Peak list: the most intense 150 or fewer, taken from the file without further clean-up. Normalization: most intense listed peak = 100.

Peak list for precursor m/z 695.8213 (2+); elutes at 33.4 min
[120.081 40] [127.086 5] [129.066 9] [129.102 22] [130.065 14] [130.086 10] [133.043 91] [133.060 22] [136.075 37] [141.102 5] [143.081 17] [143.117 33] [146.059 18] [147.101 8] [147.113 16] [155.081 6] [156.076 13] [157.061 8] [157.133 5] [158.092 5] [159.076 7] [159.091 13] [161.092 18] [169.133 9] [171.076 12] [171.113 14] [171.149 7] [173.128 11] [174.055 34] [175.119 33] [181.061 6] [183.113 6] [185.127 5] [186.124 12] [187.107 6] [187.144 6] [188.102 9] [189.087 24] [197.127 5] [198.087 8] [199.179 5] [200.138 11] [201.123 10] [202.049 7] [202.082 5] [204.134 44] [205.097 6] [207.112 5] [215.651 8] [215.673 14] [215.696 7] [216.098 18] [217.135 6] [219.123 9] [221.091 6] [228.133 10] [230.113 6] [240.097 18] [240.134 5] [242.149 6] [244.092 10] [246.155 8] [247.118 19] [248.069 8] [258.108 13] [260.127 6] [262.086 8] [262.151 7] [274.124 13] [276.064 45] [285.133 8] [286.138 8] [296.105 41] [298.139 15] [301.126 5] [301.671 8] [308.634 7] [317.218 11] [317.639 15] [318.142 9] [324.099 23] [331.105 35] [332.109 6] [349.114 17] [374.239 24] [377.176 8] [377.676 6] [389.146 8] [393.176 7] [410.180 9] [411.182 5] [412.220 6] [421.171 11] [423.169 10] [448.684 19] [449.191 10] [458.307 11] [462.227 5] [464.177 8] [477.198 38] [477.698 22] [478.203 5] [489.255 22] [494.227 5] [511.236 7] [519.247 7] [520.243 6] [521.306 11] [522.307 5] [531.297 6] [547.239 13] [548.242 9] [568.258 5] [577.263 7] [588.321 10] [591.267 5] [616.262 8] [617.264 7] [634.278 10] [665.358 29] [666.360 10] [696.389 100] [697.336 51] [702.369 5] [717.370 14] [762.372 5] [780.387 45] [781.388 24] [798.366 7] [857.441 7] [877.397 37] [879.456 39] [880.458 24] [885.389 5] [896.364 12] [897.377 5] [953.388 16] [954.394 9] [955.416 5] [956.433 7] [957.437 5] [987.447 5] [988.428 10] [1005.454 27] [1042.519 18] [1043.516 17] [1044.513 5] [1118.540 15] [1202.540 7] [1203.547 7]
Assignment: STC[+57.0215]YVDGSFGIGK (prob. 0.99)
Modified residues: carbamidomethylation on C3 | Monoisotopic mass: 1389.6235 Da | Precursor error: +3.3 ppm | Explained intensity: 33% | Source protein: Amine oxidase [copper-containing] 3 (Aoc3, O70423) | Position in protein: 381-393 | Taxon: Mus musculus | Peptide ends: one end was not made by the enzyme | Order taken from the database: S1-T2, G7-S8
Assigned peaks: 133.043 imm(C(cam)); 780.387 y8; 204.134 y2; 120.081 imm(F); 879.456 y9; 136.075 imm(Y); 331.105 b3-H2O; 665.358 y7; 189.087 b2; 781.388 y8+i; 880.458 y9+i; 374.239 y4; 129.102 y1-H2O; 1042.519 y10; 161.092 a2; 1043.516 y10+i; 349.114 b3; 147.113 y1; 186.124 y2-H2O; 171.076 b2-H2O; 317.218 y3; 521.306 y5; 228.133 GIG internal; 423.169 C[+57.0215]YV internal; 130.086 y1-NH3; 666.360 y7+i; 1202.540 y11; 1203.547 y11+i; 187.107 y2-NH3; 332.109 b3-H2O+i; 1044.513 y10+2i; 762.372 y8-H2O; 522.307 y5+i

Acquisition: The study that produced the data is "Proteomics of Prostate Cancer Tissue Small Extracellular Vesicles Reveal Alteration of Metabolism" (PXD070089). Species of origin: Mus musculus. sEVs isolated by ultracentrifugation with an iodixanol cushion; urea lysis, reduction and alkylation, acetone precipitation, trypsin digestion, C18 desalting; label-free LC-MS/MS on a Q Exactive HF. Sample conditions: material: prostate tissue small extracellular vesicles; extract: ultracentrifugation with iodixanol density cushion. The protein sample was treated with trypsin for digestion. Spectra from Q Exactive HF, fragmentation method HCD.